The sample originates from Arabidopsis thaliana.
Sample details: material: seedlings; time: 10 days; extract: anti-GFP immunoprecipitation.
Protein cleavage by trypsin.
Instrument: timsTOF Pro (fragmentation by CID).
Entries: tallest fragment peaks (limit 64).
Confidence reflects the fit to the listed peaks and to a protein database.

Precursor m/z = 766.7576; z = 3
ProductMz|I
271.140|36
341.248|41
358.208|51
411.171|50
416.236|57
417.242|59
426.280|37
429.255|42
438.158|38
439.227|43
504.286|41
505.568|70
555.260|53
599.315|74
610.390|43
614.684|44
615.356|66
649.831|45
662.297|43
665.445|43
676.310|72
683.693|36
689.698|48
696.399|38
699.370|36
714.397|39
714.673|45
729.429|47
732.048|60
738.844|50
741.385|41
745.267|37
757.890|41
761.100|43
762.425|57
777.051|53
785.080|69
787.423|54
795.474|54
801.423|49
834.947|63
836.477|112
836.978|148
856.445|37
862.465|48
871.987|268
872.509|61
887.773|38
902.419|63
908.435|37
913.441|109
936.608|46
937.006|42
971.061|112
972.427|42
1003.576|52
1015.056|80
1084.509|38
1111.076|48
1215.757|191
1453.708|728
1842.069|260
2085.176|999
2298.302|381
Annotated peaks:
729.429,y12++
836.477,y14++
871.987,y15++
1842.069,y16
971.061,y17++
2085.176,y19
271.140,b3
1084.509,b11
358.208,y6-NH3++
439.227,b5-H2O
856.445,b16-H2O++
761.100,p-NH3+++
836.978,y14++ isotope
First choice: NVGSVVAVDQDPKTRYPVVVR
Confidence: high
Modified residues: none
Calculated mass: 2297.2492 Da
Precursor error: +0.8 ppm
Matched intensity: 37%
Bond coverage: 8 of 20
Precursor neutral mass: 2297.251 Da